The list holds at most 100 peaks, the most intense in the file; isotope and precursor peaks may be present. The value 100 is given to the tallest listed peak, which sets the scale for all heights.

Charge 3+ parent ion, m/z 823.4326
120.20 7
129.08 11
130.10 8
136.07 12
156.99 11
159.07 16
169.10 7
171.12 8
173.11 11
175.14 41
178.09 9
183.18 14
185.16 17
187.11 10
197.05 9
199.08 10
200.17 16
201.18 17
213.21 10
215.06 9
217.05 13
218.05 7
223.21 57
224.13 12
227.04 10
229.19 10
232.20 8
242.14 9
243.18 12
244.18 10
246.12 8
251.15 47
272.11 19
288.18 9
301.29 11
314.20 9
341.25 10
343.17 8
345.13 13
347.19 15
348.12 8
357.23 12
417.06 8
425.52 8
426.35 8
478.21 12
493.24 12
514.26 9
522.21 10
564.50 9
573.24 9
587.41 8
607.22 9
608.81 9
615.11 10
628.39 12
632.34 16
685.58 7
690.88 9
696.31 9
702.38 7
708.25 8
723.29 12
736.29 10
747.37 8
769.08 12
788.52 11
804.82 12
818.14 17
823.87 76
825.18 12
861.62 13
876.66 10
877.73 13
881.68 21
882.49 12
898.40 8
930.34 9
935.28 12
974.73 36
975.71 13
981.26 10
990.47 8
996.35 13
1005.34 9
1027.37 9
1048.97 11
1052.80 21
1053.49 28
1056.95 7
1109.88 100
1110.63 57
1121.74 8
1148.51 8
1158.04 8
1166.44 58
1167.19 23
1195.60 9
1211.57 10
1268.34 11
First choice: HLNGVWGLGERPGVFIEFVADR
How sure: high
Formula: C114H170N32O30
Calculated mass: 2467.2761 Da
Intensity explained: 35%
Bonds covered: 9 of 21
From protein: Probable M18 family aminopeptidase 2 (apeB, I7FLC6)
Location: 168-189
Neutral mass: 2467.276 Da
Fragment ions: 120.20: immonium F, 159.07: immonium W, 175.14: y1, 183.18: b3(2+), 223.21: a2, 251.15: b2, 272.11: y2-18, 343.17: y3-18, 347.19: b3-18, 607.22: y5, 702.38: y19(3+), 736.29: y6, 747.37: b7-17, 881.68: y16(2+), 974.73: y17(2+), 996.35: y8 or b18-18(2+), 1005.34: b18(2+), 1052.80: y19(2+), 1109.88: y20(2+), 1166.44: y21(2+)

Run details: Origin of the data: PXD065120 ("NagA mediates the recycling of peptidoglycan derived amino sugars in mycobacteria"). Sampled organism(s): Mycolicibacterium smegmatis. The sample: material: whole cells; medium: Middlebrook 7H9; time: mid-exponential phase (OD600 0.8); genotype: nagA deletion mutant. Protease for the digest: trypsin. Instrument used: Orbitrap Fusion. MS2 resolution: low (0.5 m/z tolerance).